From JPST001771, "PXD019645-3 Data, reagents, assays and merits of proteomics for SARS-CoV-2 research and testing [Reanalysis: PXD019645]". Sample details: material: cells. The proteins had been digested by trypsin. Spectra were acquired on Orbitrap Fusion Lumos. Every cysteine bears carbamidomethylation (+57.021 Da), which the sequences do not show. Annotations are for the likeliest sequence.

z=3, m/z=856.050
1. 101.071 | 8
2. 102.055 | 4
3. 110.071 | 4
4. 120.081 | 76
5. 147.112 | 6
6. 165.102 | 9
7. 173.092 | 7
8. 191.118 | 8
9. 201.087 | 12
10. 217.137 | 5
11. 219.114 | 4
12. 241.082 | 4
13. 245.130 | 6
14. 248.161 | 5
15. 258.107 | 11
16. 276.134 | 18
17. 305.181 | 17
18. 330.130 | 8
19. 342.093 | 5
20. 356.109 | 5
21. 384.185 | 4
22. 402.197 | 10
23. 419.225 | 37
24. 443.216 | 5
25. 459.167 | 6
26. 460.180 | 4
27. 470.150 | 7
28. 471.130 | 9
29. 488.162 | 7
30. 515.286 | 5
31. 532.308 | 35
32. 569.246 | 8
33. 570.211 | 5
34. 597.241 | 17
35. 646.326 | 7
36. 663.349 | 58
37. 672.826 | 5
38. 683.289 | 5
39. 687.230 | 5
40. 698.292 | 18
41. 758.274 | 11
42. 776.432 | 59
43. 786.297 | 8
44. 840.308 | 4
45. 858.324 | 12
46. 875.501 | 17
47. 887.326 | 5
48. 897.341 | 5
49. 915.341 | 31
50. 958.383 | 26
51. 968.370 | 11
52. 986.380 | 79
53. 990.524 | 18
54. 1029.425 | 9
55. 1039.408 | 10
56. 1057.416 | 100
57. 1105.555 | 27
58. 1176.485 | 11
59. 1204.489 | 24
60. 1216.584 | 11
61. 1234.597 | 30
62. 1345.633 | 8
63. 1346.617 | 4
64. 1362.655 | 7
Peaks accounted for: 101.071 immonium Q | 102.055 immonium E | 110.071 immonium H | 120.081 immonium F | 147.112 y1+ | 173.092 a2+ | 191.118 internal AF-CO | 201.087 b2+ | 217.137 internal IM-CO | 219.114 internal AF | 245.130 internal IM | 248.161 y2+ | 258.107 internal QE | 276.134 internal FQ | 305.181 y3+ | 330.130 internal DDV | 402.197 y4-NH3+ | 419.225 y4+ | 443.216 internal DDVI | 488.162 internal QEDD | 515.286 y5-NH3+ | 532.308 y5+ | 569.246 a5+ | 597.241 b5+ | 646.326 y6-NH3+ | 663.349 y6+ | 672.826 y12-H2O++ | 698.292 b6+ | 776.432 y7+ | 840.308 b7-H2O+ | 858.324 b7+ | 875.501 y8+ | 897.341 b8-H2O+ | 915.341 b8+ | 958.383 a9+ | 968.370 b9-H2O+ | 986.380 b9+ | 990.524 y9+ | 1029.425 a10+ | 1039.408 b10-H2O+ | 1057.416 b10+ | 1105.555 y10+ | 1176.485 a11+ | 1204.489 b11+ | 1216.584 y11-H2O+ | 1234.597 y11+ | 1345.633 y12-NH3+ | 1362.655 y12+
Call: AEVCHTCGAAFQEDDVIMLNGTK
How sure: firm, 99%
Alternative assignments: none close
Modified residues: only the fixed ones
Intensity explained: 91%
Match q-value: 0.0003
Observed mass: 2565.128 Da
Order not fixed by the main ion series: A1-E2, V3-H5